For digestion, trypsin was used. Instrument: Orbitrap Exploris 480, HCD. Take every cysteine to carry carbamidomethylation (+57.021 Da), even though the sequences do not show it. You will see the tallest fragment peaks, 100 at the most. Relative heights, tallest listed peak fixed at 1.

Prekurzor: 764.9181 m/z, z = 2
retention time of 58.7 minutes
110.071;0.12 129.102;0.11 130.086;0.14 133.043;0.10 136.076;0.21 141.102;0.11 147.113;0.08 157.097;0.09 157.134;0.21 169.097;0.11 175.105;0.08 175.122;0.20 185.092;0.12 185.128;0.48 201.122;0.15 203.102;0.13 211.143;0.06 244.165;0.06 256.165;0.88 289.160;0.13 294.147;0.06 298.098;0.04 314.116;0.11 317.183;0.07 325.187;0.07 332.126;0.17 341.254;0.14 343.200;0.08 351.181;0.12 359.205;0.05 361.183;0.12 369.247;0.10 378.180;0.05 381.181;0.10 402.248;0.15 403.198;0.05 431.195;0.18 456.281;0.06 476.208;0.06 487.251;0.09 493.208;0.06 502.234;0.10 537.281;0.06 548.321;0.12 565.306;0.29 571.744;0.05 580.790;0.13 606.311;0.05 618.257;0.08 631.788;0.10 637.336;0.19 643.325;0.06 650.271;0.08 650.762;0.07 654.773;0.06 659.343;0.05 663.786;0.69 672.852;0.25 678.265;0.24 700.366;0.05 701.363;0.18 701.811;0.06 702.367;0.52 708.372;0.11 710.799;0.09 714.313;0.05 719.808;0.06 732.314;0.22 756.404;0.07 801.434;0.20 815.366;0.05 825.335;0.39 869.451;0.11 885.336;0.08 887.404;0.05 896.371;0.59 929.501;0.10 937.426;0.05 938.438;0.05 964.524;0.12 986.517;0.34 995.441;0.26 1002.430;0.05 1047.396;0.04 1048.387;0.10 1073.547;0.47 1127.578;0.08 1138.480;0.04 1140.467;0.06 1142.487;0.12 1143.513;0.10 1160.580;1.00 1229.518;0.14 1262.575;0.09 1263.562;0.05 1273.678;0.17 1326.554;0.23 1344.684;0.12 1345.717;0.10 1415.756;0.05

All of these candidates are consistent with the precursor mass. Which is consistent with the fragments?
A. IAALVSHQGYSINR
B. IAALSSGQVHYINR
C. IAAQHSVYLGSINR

Candidate B. Per candidate, the matched b and y ions number 15 for A, 24 for B and 12 for C.

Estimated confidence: 99%
Matched peaks:
ion	m/z
Imm-H	110.07
Imm-Y	136.08
a(2)	157.13
y(1)	175.12
b(2)	185.13
internal LS	201.12
b(3)	256.17
y(2)	289.16
a(4)	341.25
internal AALS	343.20
b(4)	369.25
y(3)	402.25
b(5)	456.28
y(9)^2+	537.28
y(4)	565.31
y(10)^2+	580.79
y(11)^2+	637.34
y(12)^2+	672.85
y(5)	702.37
y(13)^2+	708.37
precursor-NH3^2+	756.40
y(6)	801.43
y(7)	929.50
b(10)	964.52
y(8)	986.52
y(9)	1073.55
b(11)	1127.58
y(10)	1160.58
y(11)	1273.68
y(12)	1344.68
y(13)	1415.76